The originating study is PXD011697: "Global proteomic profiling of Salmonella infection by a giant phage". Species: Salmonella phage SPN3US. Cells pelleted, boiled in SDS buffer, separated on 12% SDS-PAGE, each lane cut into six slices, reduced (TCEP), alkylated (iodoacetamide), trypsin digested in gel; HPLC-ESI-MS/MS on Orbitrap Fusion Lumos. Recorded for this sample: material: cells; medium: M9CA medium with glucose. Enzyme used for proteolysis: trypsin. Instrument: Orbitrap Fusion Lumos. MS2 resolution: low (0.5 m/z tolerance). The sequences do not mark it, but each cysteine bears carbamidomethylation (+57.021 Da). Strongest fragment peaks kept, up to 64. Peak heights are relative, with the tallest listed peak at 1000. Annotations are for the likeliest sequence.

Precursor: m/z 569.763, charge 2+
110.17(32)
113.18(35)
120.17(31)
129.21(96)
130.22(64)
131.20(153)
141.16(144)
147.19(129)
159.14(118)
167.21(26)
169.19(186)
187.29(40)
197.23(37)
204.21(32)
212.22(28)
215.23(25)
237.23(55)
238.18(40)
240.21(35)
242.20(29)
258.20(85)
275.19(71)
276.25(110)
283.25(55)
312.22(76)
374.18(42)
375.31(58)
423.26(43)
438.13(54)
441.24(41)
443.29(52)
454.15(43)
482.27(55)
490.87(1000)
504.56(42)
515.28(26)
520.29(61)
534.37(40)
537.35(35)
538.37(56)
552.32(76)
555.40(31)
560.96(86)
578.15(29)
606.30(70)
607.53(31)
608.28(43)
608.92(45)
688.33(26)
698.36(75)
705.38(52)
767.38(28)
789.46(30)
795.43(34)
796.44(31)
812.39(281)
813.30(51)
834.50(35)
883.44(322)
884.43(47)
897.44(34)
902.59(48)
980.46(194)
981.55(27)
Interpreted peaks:
| m/z | ion |
|---|---|
| 490.87 | y8^2+ |
| 883.44 | y7 |
| 812.39 | y6 |
| 980.46 | y8 |
| 131.20 | a2 |
| 141.16 | b2-H2O |
| 147.19 | y1 |
| 159.14 | b2 |
| 276.25 | y2 |
| 129.21 | y1-H2O |
| 560.96 | p-H2O^2+ |
| 258.20 | y2-H2O |
| 698.36 | y5 |
| 520.29 | y4-H2O |
| 375.31 | y3 |
| 538.37 | y4 |
| 813.30 | y6 iso1 |
| 884.43 | y7 iso1 |
| 423.26 | b5-H2O |
| 441.24 | b5 |
| 795.43 | y6-NH3 |
| 981.55 | y8 iso1 |
Candidate peptides:
1. ASPANCYVEK	firm
PTMs: only the fixed ones | Monoisotopic mass: 1137.5125 Da | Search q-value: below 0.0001 | Protein's organism: Salmonella phage | Observed mass: 1137.511 Da | Residues the ladder does not order: A1-S2